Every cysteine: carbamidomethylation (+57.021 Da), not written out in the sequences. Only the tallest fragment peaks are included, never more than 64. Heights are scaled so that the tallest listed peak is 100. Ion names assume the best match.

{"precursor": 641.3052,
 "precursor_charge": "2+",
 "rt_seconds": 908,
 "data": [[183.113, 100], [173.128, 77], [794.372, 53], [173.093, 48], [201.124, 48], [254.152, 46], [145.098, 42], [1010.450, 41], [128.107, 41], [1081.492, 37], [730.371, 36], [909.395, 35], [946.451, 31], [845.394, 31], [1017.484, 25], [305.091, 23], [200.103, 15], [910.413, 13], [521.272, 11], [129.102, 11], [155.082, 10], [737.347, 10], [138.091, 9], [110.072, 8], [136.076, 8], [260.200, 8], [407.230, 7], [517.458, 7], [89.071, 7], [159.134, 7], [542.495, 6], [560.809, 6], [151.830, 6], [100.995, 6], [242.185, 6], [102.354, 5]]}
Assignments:
y_2 +LK	260.200
y_3 +M(+15.99)	407.230
y_4 +N	521.272
y_6 +SE	737.347
y_7 +G	794.372
y_8 +D	909.395
y_9 +T	1010.450
y_10 +A	1081.492
b_2 +VT	201.124
y_1-H2O	129.102
y_2-H2O	242.185
y_7-CH4SO	730.371
y_9-CH4SO	946.451
y_10-CH4SO	1017.484
b_2-H2O	183.113
b_3-H2O	254.152
a_2	173.128
int. TA-CO	145.098
int. TA-H2O	155.082
int. TA	173.093
ID: VTATDGSENM(+15.99)LK [high, 99%]
Modified residues: oxidation on M10
Mass error: +3.1 ppm
Protein: Methyltransferase type 11 domain-containing protein (SMACR_08982, A0A8S9A213)
Protein's organism: Sordaria macrospora
Measured neutral mass: 1280.596 Da
Residues whose order the peaks leave open: V1-T2, S7-E8, L11-K12

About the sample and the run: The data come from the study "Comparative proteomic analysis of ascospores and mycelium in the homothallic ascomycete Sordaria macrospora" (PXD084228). The sample was taken from Sordaria macrospora. Recorded for this sample: genotype: wild type; medium: SWG medium. Protease used: trypsin. Fragmentation: HCD; instrument: Q Exactive HF.